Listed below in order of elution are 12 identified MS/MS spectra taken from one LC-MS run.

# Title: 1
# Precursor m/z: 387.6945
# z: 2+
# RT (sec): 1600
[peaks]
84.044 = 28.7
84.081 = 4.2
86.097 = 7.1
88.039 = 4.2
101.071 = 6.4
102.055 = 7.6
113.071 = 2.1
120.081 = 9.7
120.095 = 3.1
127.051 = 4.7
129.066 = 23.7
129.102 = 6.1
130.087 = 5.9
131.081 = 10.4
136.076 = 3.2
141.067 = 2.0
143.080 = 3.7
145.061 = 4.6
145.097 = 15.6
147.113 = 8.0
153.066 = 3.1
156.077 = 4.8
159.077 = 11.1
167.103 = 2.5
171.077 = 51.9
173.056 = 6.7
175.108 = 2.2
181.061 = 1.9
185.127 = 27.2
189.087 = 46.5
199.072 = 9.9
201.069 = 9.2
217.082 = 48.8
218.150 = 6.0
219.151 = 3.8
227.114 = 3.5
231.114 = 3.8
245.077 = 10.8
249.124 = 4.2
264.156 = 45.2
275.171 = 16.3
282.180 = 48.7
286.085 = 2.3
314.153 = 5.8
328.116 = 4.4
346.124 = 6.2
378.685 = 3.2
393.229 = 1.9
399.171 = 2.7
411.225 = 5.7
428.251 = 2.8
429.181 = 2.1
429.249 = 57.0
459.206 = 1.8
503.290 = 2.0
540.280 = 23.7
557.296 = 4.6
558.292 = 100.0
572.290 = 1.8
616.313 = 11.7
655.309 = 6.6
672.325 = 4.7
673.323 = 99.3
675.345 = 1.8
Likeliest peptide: TGC[+125.0477]IGAK
Estimated confidence: 0.90
Source protein: Large ribosomal subunit protein uL5 (RPL11, P62913)
Identified fragments: 275.171 -> y3, 616.313 -> y5, 159.077 -> b2, 131.081 -> a2, 147.113 -> y1, 86.097 -> L/I immonium, 129.102 -> y1-H2O, 218.150 -> y2, 130.087 -> y1-NH3, 84.081 -> K-NH3 immonium, 399.171 -> internal GC[+125.0477]I, 141.067 -> b2-H2O

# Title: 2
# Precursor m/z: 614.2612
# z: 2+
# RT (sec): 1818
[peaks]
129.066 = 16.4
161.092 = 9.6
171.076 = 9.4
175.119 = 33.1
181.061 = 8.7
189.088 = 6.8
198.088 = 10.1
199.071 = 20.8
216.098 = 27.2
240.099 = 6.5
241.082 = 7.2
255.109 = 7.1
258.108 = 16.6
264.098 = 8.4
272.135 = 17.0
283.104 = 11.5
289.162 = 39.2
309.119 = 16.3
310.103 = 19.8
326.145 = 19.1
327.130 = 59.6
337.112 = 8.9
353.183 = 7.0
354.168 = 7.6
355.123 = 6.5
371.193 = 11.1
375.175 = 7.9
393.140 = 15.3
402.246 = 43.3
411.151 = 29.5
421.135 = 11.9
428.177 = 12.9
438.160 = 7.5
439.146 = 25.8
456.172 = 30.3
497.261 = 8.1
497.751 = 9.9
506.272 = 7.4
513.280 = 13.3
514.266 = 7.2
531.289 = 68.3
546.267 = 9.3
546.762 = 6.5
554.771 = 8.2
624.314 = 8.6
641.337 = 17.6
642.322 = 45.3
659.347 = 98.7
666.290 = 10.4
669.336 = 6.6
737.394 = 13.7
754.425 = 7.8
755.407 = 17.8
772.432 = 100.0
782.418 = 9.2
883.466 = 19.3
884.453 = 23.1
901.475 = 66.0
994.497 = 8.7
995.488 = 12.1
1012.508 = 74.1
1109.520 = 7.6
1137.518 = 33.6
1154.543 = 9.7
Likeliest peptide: TSNMQYQC[+125.0477]K
Estimated confidence: 0.90
Source protein: Zinc finger homeobox protein 4 (ZFHX4, Q86UP3)
Identified fragments: 666.290 -> y4, 161.092 -> a2, 171.076 -> b2-H2O, 375.175 -> y2, 189.088 -> b2

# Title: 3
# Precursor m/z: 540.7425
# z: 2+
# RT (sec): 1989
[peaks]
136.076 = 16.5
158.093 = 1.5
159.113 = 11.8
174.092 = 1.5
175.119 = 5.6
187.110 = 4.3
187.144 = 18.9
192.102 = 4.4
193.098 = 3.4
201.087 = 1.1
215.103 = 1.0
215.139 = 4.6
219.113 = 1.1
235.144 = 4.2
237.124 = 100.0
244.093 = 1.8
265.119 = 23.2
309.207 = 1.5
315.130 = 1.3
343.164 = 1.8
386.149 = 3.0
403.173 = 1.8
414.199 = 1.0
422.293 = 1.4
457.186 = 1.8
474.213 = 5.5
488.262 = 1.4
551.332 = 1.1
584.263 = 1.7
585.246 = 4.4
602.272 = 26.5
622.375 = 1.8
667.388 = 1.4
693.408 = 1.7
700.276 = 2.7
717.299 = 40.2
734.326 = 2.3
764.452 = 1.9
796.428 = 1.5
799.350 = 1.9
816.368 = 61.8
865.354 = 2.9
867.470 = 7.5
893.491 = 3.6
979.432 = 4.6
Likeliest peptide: TYVDQAC[+125.0477]R
Estimated confidence: 0.90
Identified fragments: 237.124 -> a2, 816.368 -> y6, 717.299 -> y5, 602.272 -> y4, 265.119 -> b2, 136.076 -> Y immonium, 175.119 -> y1, 474.213 -> y3, 979.432 -> y7, 585.246 -> y4-NH3, 187.110 -> internal VD-CO, 386.149 -> y2-NH3, 700.276 -> y5-NH3, 403.173 -> y2, 457.186 -> y3-NH3, 343.164 -> internal VDQ, 244.093 -> internal DQ, 584.263 -> y4-H2O, 158.093 -> y1-NH3, 315.130 -> internal DQA, 414.199 -> internal VDQA, 215.103 -> internal VD

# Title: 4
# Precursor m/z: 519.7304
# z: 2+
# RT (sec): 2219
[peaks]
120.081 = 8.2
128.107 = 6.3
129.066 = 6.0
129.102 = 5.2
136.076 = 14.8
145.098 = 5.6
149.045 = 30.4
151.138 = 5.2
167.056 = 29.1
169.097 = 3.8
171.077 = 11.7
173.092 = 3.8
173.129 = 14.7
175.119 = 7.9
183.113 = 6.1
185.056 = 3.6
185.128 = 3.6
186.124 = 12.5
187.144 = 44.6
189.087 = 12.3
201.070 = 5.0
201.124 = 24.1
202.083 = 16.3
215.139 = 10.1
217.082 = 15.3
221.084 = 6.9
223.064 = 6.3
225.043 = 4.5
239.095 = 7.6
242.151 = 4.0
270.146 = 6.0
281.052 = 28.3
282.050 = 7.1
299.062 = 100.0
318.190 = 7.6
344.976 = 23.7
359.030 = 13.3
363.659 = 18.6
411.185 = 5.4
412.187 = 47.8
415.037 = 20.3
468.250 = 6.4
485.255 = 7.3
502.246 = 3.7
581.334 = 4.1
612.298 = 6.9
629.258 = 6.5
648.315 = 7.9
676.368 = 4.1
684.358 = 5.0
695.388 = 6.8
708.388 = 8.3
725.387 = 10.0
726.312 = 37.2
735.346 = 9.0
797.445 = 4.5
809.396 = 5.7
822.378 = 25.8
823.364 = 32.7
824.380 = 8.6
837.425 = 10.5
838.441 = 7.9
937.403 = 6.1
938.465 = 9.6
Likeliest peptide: TDSSYFYR
Estimated confidence: 0.90
Mass error: +0.8 ppm
Source protein: Protein PRR14L (PRR14L, Q5THK1)
Identified fragments: 822.378 -> y6, 217.082 -> b2, 136.076 -> Y immonium, 189.087 -> a2, 735.346 -> y5, 120.081 -> F immonium, 175.119 -> y1, 648.315 -> y4, 485.255 -> y3, 937.403 -> y7

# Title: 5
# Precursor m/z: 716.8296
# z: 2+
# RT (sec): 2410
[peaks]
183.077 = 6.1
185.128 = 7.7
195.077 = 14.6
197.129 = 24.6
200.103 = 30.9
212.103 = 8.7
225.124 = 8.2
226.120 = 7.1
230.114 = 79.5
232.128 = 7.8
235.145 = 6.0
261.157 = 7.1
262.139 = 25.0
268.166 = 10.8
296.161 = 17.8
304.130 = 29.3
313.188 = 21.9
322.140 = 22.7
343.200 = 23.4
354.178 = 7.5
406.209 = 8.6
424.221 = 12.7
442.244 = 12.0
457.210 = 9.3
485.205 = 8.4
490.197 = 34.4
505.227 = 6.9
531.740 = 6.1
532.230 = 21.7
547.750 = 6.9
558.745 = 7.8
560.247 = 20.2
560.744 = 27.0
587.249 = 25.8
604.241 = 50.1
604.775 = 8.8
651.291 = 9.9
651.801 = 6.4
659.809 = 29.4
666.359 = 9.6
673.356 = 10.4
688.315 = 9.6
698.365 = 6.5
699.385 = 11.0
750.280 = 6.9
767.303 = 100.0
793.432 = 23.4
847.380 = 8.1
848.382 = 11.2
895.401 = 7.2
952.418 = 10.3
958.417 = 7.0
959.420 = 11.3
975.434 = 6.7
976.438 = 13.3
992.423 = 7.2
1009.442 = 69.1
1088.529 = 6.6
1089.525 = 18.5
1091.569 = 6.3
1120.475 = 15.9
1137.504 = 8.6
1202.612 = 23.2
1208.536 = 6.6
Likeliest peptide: [-17.0265]-QLAQK[+114.0429]YNC[+125.0477]DK
Estimated confidence: 0.90
Source protein: Ubiquitin-ribosomal protein eL40 fusion protein (UBA52, P62987)
Identified fragments: 767.303 -> y5, 1009.442 -> y6, 604.241 -> y4, 490.197 -> y3, 200.103 -> internal AQ, 560.744 -> y7-NH3++, 262.139 -> y2, 197.129 -> a2, 313.188 -> internal LAQ, 560.247 -> y7-H2O++, 296.161 -> b3, 1120.475 -> y7-NH3, 424.221 -> b4, 442.244 -> internal AQK[+114.0429], 268.166 -> a3, 666.359 -> b5, 604.775 -> y8++, 1137.504 -> y7, 406.209 -> b4-H2O, 225.124 -> b2, 185.128 -> internal LA, 992.423 -> y6-NH3, 505.227 -> y6++, 750.280 -> y5-NH3, 1208.536 -> y8

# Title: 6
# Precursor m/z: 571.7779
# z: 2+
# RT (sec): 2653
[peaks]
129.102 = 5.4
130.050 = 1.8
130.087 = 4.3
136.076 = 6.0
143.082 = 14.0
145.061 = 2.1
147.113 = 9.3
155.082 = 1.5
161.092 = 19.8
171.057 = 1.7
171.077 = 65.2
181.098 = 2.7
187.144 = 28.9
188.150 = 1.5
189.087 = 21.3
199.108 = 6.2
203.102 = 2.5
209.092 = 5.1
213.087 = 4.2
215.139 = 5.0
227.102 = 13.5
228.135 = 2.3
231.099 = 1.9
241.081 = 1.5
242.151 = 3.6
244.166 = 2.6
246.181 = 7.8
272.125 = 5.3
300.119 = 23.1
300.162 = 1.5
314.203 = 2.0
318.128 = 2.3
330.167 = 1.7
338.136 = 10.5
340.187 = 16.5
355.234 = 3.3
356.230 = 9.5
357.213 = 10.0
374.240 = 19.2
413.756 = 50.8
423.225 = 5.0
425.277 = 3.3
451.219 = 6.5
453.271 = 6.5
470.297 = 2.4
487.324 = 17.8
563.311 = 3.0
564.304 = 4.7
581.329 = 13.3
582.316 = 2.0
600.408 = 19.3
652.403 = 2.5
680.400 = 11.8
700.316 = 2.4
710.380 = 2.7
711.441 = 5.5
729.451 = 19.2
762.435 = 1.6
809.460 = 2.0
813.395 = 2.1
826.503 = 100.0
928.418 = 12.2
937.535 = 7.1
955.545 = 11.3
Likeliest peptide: TIDLC[+125.0477]NNPK
Estimated confidence: 0.90
Source protein: UDP-glucose:glycoprotein glucosyltransferase 2 (UGGT2, Q9NYU1)
Identified fragments: 187.144 -> a2, 928.418 -> y7, 147.113 -> y1, 129.102 -> y1-H2O, 215.139 -> b2, 130.087 -> y1-NH3, 244.166 -> y2, 700.316 -> y5, 813.395 -> y6, 330.167 -> b3, 188.150 -> a2 iso1
Likely interfering peptide: STEPELIQVK [z=2] - 189.087 -> b2, 246.181 -> y2, 318.128 -> b3, 374.240 -> y3, 487.324 -> y4, 600.408 -> y5, 729.451 -> y6, 826.503 -> y7, 955.545 -> y8

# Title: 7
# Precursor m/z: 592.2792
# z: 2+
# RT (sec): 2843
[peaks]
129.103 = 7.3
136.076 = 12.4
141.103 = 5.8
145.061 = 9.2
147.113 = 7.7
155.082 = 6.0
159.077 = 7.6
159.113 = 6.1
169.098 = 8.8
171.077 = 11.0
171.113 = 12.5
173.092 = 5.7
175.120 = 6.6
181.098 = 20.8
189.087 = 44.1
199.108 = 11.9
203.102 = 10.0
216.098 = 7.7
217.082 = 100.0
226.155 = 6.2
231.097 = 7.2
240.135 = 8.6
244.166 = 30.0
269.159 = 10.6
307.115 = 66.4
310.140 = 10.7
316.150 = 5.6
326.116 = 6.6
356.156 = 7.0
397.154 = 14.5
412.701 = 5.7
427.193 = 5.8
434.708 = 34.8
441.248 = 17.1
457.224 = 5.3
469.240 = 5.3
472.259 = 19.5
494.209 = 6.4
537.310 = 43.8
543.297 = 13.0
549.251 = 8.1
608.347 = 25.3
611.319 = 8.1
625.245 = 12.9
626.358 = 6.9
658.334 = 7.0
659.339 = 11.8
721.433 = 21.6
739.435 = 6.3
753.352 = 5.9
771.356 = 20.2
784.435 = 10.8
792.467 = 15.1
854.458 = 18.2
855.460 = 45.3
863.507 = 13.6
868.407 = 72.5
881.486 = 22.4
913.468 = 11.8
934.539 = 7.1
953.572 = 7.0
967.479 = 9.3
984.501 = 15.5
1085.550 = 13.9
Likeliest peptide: SEVPC[+125.0477]APMPK
Estimated confidence: 0.90
Source protein: Ribonucleases P/MRP protein subunit POP1 (POP1, Q99575)
Identified fragments: 217.082 -> b2, 868.407 -> y7, 189.087 -> a2, 434.708 -> y7++, 244.166 -> y2, 771.356 -> y6, 472.259 -> y4, 397.154 -> internal PC[+125.0477]A, 543.297 -> y5, 625.245 -> internal PC[+125.0477]APM, 967.479 -> y8, 147.113 -> y1, 129.103 -> y1-H2O, 494.209 -> internal PC[+125.0477]AP, 226.155 -> y2-H2O, 316.150 -> b3

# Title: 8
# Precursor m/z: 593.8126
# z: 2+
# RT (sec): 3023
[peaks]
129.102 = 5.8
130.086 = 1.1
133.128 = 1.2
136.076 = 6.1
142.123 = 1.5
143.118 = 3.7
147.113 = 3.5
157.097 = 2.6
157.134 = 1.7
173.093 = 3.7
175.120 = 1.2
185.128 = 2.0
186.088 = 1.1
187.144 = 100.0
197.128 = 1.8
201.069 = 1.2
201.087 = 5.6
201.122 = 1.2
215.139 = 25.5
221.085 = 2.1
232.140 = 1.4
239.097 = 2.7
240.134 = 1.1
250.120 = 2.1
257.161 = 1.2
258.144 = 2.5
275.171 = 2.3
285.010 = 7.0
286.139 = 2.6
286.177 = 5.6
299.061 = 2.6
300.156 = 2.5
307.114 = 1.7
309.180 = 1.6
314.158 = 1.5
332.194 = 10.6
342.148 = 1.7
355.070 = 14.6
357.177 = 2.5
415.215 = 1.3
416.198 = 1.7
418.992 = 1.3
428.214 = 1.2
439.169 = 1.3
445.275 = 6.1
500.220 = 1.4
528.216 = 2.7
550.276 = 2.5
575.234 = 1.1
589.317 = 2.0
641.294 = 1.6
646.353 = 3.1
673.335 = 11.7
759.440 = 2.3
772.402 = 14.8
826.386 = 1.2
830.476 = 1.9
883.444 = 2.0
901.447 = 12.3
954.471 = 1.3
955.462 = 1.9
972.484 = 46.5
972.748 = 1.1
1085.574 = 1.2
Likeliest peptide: TLAEVC[+125.0477]LGQK
Estimated confidence: 0.90
Source protein: Desmoglein-2 (DSG2, Q14126)
Identified fragments: 187.144 -> a2, 972.484 -> y8, 215.139 -> b2, 772.402 -> y6, 901.447 -> y7, 673.335 -> y5, 332.194 -> y3, 445.275 -> y4, 129.102 -> y1-H2O, 286.177 -> b3, 201.087 -> internal AE, 173.093 -> internal AE-CO, 147.113 -> y1, 528.216 -> internal AEVC[+125.0477], 258.144 -> y2-NH3, 300.156 -> internal AEV, 275.171 -> y2, 185.128 -> internal LA, 955.462 -> y8-NH3, 197.128 -> b2-H2O, 342.148 -> internal C[+125.0477]L, 157.134 -> internal LA-CO, 954.471 -> y8-H2O, 415.215 -> b4, 257.161 -> y2-H2O, 1085.574 -> y9, 186.088 -> internal GQ, 130.086 -> y1-NH3

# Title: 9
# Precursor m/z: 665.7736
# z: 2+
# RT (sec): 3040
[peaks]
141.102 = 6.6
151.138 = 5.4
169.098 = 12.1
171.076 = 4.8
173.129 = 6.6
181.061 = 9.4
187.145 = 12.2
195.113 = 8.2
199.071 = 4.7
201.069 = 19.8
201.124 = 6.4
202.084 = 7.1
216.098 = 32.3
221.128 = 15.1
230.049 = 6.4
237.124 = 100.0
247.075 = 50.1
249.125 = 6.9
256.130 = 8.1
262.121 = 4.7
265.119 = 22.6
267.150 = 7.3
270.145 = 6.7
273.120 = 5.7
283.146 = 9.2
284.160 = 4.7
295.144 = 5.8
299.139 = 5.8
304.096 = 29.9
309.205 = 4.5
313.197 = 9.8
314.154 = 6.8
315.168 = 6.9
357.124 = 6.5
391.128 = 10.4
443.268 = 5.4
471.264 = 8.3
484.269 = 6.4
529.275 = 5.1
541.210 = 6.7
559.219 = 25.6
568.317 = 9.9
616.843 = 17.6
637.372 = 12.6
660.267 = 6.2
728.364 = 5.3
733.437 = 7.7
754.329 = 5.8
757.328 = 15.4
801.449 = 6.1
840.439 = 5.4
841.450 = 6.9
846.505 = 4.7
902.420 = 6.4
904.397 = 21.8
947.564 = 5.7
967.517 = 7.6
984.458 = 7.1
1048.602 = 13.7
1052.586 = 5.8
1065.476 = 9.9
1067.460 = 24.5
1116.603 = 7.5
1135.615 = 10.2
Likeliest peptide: SQGAC[+125.0477]VTPASGC[+125.0477]
Estimated confidence: 0.90
Source protein: GTP-binding protein 1 (GTPBP1, O00178)
Identified fragments: 247.075 -> y1, 216.098 -> b2, 304.096 -> y2, 559.219 -> y5, 391.128 -> y3, 256.130 -> internal PAS, 541.210 -> y5-H2O, 270.145 -> internal TPA, 357.124 -> internal GAC[+125.0477], 660.267 -> y6, 273.120 -> b3, 199.071 -> b2-NH3

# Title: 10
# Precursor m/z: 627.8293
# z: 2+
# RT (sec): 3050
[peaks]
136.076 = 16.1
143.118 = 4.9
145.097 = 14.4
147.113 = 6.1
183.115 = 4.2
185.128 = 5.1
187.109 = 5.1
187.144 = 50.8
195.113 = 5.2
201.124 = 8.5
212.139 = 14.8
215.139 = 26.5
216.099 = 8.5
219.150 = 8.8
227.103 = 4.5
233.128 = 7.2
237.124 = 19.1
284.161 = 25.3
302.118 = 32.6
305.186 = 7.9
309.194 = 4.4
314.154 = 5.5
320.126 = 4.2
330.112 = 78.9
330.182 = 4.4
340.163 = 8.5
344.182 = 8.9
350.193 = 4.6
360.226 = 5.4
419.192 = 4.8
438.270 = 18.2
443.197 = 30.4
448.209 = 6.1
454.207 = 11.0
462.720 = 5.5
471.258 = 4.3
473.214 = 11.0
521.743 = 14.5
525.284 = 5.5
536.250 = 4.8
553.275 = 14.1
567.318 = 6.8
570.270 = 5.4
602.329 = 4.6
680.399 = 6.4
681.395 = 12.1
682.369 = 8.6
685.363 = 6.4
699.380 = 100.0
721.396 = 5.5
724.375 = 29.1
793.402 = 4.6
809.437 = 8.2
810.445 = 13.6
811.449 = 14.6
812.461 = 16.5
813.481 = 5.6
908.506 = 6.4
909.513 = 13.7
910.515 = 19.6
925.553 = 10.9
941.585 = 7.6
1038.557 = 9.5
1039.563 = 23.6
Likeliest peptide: TC[+125.0477]LIPNQNVK
Estimated confidence: 0.90
Source protein: Chondroitin sulfate synthase 1 (CHSY1, Q86X52)
Identified fragments: 699.380 -> y6, 330.112 -> b2, 302.118 -> a2, 443.197 -> b3, 438.270 -> internal LIPN, 812.461 -> y7, 553.275 -> internal PNQNV, 454.207 -> internal PNQN, 925.553 -> y8, 340.163 -> internal PNQ, 147.113 -> y1, 360.226 -> y3, 350.193 -> y6++, 602.329 -> y5, 471.258 -> y4-NH3

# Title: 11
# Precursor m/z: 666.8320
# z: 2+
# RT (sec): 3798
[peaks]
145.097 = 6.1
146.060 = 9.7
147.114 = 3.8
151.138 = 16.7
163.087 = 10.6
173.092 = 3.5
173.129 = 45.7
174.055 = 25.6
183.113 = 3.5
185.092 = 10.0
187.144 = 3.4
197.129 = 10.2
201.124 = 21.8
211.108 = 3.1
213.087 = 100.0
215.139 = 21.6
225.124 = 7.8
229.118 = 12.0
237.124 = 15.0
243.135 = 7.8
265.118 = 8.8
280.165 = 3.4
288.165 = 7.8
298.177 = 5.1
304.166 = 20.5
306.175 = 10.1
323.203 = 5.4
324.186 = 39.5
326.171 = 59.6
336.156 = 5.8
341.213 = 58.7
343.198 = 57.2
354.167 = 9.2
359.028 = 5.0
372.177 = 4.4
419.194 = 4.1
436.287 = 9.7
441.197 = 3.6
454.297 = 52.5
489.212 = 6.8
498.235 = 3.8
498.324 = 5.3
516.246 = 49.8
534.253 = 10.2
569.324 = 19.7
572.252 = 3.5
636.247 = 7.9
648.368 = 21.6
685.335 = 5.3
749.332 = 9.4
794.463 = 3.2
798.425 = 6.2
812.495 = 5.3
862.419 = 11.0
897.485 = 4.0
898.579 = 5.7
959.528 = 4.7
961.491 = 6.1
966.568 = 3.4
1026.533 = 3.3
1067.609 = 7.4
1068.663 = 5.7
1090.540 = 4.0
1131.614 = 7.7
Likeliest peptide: ELEVLLM[+15.9949]C[+125.0477]NK
Estimated confidence: 0.90
Source protein: Large ribosomal subunit protein eL32 (RPL32, P62910)
Identified fragments: 215.139 -> a2, 862.419 -> y6, 749.332 -> y5, 354.167 -> b3-H2O, 636.247 -> y4, 243.135 -> b2, 225.124 -> b2-H2O, 489.212 -> y3, 798.425 -> y6-CH4SO, 961.491 -> y7, 685.335 -> y5-CH4SO, 372.177 -> b3, 897.485 -> y7-CH4SO, 1090.540 -> y8, 147.114 -> y1, 572.252 -> y4-CH4SO, 1026.533 -> y8-CH4SO

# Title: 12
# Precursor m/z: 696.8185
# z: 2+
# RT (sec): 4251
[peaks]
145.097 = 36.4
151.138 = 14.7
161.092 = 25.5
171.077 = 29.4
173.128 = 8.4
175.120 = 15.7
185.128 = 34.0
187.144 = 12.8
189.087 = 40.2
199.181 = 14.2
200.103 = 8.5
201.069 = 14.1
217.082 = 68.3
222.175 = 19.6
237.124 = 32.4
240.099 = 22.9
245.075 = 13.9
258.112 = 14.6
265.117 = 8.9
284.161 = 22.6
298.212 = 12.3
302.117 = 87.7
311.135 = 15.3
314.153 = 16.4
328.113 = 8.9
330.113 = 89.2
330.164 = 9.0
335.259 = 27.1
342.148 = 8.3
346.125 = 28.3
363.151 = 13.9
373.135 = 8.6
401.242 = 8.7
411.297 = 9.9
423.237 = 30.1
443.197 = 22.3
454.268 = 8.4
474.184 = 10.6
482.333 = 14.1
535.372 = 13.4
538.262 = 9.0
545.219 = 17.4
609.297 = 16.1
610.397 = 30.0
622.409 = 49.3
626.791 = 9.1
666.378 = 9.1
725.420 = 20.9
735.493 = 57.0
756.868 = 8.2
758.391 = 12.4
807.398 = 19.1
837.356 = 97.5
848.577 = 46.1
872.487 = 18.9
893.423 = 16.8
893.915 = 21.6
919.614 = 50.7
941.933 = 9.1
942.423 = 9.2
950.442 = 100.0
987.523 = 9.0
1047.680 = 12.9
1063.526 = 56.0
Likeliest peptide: TC[+125.0477]LIC[+125.0477]ADTFR
Estimated confidence: 0.90
Source protein: Signal recognition particle subunit SRP54 (SRP54, P61011)
Identified fragments: 950.442 -> y7, 837.356 -> y6, 330.113 -> b2, 302.117 -> a2, 1063.526 -> y8, 423.237 -> y3, 443.197 -> b3, 609.297 -> y5, 175.120 -> y1, 538.262 -> y4

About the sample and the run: Sample origin: Homo sapiens. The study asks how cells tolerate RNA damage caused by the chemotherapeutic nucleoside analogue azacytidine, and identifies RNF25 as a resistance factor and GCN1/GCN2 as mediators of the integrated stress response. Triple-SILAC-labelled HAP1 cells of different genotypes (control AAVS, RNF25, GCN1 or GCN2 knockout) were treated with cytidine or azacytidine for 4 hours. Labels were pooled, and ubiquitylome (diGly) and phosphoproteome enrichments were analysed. The sample: strain: HAP1; material: cells; dose: 5 µM; time: 4 hours; extract: diGly (ubiquitin remnant) peptide enrichment. Enzyme used for proteolysis: trypsin. Instrument: Q Exactive Plus, HCD.